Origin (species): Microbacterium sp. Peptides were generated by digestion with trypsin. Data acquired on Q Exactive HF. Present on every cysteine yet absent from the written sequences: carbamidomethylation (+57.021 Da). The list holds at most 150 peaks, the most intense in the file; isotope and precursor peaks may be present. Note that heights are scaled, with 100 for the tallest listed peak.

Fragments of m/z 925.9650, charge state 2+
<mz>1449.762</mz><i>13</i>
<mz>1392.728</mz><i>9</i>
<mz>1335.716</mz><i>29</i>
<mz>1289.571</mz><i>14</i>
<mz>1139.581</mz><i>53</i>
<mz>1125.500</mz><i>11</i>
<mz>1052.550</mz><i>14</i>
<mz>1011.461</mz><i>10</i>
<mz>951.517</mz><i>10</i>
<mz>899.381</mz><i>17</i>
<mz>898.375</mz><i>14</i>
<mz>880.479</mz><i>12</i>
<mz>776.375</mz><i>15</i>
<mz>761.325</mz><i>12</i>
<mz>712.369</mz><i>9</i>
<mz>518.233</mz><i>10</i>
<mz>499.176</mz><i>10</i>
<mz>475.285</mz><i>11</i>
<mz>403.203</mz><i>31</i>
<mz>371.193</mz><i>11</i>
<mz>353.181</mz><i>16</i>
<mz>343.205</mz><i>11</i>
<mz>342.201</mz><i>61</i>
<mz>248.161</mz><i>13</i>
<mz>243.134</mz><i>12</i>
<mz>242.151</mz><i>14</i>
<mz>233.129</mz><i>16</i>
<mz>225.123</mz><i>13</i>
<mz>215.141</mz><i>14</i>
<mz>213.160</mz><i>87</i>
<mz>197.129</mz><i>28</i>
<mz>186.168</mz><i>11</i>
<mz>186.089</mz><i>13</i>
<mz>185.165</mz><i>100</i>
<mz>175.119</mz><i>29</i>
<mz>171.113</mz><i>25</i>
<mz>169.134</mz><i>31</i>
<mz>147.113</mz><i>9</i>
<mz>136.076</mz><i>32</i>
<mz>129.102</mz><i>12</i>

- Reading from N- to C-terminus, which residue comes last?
  Lysine, symbol K.

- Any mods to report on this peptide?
  No, there is none to report.

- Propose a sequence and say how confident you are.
  QGDTGGPVSTALYEAGVTK - very strong

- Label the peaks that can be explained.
  147.113 is y1; 248.161 is y2; 475.285 is y5; 880.479 is y8; 951.517 is y9; 1335.716 is y13; 1392.728 is y14; 1449.762 is y15; 186.089 is b2; 129.102 is y1-H2O; 499.176 is b6-NH3; 136.076 is Imm-Y
Probably co-isolated: VIELQPTPYGDCLYNLHQDDNNR (3+), giving 175.119 is y1; 213.160 is b2; 342.201 is b3; 403.203 is y3; 518.233 is y4; 898.375 is y7; 1011.461 is y8; 1125.500 is y9